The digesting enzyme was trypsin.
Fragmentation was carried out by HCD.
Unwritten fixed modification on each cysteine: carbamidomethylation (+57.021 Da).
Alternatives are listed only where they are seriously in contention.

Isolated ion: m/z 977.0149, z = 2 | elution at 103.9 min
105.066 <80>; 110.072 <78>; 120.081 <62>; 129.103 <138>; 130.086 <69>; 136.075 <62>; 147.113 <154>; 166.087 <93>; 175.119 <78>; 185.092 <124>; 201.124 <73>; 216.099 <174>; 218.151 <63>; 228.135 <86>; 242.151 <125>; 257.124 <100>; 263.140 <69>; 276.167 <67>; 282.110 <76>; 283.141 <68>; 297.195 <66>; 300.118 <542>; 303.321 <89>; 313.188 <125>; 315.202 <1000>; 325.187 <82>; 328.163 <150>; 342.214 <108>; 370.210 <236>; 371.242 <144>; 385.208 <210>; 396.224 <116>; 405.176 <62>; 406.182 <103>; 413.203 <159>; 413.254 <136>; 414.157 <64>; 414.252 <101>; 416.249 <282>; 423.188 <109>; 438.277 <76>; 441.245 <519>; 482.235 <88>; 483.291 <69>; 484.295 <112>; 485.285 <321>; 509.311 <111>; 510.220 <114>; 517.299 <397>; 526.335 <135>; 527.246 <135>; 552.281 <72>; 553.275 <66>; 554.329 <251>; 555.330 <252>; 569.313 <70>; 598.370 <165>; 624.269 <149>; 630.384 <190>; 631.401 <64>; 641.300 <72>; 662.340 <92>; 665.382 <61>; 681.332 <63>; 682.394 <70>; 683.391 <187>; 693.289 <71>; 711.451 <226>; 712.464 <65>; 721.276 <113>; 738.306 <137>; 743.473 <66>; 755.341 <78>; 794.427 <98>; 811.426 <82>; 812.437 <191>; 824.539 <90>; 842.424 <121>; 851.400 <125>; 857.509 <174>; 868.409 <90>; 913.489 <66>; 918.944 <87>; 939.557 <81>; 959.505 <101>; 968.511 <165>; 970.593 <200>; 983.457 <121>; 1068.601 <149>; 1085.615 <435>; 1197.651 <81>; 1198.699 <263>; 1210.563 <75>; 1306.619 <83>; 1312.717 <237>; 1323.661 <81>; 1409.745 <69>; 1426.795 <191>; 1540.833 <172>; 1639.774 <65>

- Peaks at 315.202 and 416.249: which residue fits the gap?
  With a residue mass of 101.048, threonine (T) matches the gap of 101.047.

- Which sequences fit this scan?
  PSDLNNNLDLNLITTPAK, 0.99

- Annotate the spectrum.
  147.113 y1 +K, 218.151 y2 +A, 315.202 y3 +P, 416.249 y4 +T, 517.299 y5 +T, 630.384 y6 +I, 743.473 y7 +L, 857.509 y8 +N, 970.593 y9 +L, 1085.615 y10 +D, 1198.699 y11 +L, 1426.795 y13 +NN, 1540.833 y14 +N, 185.092 b2 +PS, 300.118 b3 +D, 413.203 b4 +L, 527.246 b5 +N, 641.300 b6 +N, 755.341 b7 +N, 868.409 b8 +L, 983.457 b9 +D, 1210.563 b11 +LN, 1323.661 b12 +L, 129.103 y1-H2O, 130.086 y1-NH3, 201.124 y2-NH3, 1068.601 y10-NH3, 1409.745 y13-NH3, 282.110 b3-H2O, 510.220 b5-NH3, 624.269 b6-NH3, 738.306 b7-NH3, 851.400 b8-NH3, 1306.619 b12-NH3, 385.208 a4, 968.511 parent-NH3++, 228.135 internal LN

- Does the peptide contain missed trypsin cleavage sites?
  Zero.